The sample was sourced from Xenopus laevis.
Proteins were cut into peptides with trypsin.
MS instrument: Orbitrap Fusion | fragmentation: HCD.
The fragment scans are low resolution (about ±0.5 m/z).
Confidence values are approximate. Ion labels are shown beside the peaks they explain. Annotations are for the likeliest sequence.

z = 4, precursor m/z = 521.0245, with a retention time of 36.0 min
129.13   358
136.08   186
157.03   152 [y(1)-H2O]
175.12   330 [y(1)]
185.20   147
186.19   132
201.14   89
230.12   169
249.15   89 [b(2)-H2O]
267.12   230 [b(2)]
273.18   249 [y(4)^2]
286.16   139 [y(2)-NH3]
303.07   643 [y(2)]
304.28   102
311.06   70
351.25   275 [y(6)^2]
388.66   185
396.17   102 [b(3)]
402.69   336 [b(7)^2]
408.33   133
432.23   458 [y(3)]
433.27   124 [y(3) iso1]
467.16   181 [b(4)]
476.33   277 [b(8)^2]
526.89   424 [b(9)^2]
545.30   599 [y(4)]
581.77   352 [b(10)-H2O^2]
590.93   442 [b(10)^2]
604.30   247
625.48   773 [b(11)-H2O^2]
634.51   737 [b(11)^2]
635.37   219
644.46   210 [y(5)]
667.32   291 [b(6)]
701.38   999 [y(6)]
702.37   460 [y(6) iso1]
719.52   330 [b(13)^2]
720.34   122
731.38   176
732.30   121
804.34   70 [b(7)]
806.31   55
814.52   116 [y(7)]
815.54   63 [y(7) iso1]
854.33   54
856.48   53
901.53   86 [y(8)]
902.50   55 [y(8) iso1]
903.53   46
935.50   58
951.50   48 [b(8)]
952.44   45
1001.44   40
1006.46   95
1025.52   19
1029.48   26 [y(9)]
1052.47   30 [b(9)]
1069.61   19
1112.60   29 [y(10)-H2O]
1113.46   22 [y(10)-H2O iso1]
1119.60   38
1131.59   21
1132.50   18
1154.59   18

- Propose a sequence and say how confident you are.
  HEEAISHFTQSIGVIEKR, probability 99%

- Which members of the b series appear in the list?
  b2, b3, b4, b6, b7, b8, b9, b10, b11 and b13.

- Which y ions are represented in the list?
  y1, y2, y3, y4, y5, y6, y7, y8 and y9.

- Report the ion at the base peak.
  m/z 701.38 represents y(6), namely the last 6 residues (GVIEKR), charge 1+.